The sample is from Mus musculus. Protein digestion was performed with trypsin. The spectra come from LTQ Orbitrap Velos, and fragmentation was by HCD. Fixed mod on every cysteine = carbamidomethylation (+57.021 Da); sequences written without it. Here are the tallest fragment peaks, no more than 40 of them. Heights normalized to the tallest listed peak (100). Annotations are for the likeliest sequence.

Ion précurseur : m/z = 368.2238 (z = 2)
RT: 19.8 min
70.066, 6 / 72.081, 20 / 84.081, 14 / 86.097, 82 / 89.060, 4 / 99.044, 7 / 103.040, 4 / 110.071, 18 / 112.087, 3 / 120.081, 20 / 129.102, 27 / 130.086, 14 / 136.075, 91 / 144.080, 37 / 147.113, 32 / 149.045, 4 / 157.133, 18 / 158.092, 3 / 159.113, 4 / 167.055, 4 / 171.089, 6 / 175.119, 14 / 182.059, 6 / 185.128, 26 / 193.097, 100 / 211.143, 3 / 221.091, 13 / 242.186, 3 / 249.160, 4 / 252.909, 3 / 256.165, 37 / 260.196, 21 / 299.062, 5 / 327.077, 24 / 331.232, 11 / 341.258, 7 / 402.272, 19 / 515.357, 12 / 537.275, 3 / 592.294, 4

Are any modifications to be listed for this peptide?
No, none.

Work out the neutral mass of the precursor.
A neutral mass of 734.433 Da follows from (m/z − 1.00728) × 2.

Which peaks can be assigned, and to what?
147.113	y1 +K
260.196	y2 +I
331.232	y3 +A
402.272	y4 +A
515.357	y5 +L
221.091	b2 +GY
129.102	y1-H2O
130.086	y1-NH3
242.186	y2-H2O
193.097	a2
157.133	int. LA-CO
185.128	int. LA
256.165	int. LAA
84.081	imm(K-NH3)
86.097	imm(L/I)
136.075	imm(Y)

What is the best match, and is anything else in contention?
GYLAAIK
Estimated confidence: 99%

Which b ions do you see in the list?
b2.